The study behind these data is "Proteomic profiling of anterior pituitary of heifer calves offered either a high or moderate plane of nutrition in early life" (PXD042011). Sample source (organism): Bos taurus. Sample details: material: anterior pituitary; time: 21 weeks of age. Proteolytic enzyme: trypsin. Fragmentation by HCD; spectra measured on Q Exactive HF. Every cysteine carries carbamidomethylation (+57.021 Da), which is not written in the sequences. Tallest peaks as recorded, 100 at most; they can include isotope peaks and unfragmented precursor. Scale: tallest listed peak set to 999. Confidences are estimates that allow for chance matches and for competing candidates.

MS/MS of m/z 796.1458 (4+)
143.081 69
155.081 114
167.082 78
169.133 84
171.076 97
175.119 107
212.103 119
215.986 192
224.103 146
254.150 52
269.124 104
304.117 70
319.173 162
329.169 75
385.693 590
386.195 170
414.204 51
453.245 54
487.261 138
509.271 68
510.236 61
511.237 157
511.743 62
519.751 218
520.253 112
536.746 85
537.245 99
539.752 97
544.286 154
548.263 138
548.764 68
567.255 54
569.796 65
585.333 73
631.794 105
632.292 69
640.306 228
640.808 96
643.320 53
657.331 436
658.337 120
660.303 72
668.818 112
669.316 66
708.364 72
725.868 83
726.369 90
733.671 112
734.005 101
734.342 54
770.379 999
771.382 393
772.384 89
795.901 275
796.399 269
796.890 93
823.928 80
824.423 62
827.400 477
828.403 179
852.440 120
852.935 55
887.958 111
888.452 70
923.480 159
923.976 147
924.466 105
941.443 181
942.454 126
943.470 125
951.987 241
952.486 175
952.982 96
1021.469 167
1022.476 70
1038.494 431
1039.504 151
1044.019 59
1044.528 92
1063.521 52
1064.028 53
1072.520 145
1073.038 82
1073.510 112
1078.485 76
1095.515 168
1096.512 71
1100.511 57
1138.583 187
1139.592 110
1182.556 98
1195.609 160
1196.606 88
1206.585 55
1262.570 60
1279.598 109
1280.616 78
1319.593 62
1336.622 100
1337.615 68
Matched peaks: {"175.119": "y1", "319.173": "y3", "487.261": "y5", "544.286": "y6", "657.331": "y7", "329.169": "y7++", "770.379": "y8", "385.693": "y8++", "827.400": "y9", "414.204": "y9++", "941.443": "y10", "1038.494": "y11", "519.751": "y11++", "1095.515": "y12", "548.263": "y12++", "1182.556": "y13", "1279.598": "y14", "640.306": "y14++", "1336.622": "y15", "668.818": "y15++", "585.333": "b6", "1138.583": "b12", "569.796": "b12++", "1195.609": "b13", "725.868": "b16++", "823.928": "b18++", "852.440": "b19++", "887.958": "b20++", "923.480": "b21++", "951.987": "b22++", "1021.469": "y11-NH3", "511.237": "y11-NH3++", "1078.485": "y12-NH3", "539.752": "y12-NH3++", "1262.570": "y14-NH3", "631.794": "y14-NH3++", "1319.593": "y15-NH3", "660.303": "y15-NH3++", "943.470": "b22-NH3++", "143.081": "int(AA)", "155.081": "int(GP)", "171.076": "int(GP[+15.9949])", "212.103": "int(PN)", "254.150": "int(GPV)", "269.124": "int(NGP)", "453.245": "int(PVGAAG)", "509.271": "int(PVGPTG)", "386.195": "y8++ isotope", "511.743": "y11-NH3++ isotope", "520.253": "y11++ isotope", "548.764": "y12++ isotope", "632.292": "y14-NH3++ isotope", "640.808": "y14++ isotope", "658.337": "y7 isotope", "669.316": "y15++ isotope", "726.369": "b16++ isotope", "771.382": "y8 isotope", "772.384": "y8 2nd isotope", "824.423": "b18++ isotope", "828.403": "y9 isotope", "852.935": "b19++ isotope", "888.452": "b20++ isotope", "923.976": "b21++ isotope", "942.454": "y10 isotope", "952.486": "b22++ isotope", "952.982": "b22++ 2nd isotope", "1022.476": "y11-NH3 isotope", "1039.504": "y11 isotope", "1096.512": "y12 isotope", "1139.592": "b12 isotope", "1196.606": "b13 isotope", "1337.615": "y15 isotope"}
Peptide: GTKGP[+15.9949]KGENGPVGPTGPVGAAGPSGPNGP[+15.9949]P[+15.9949]GPAGSR (70%)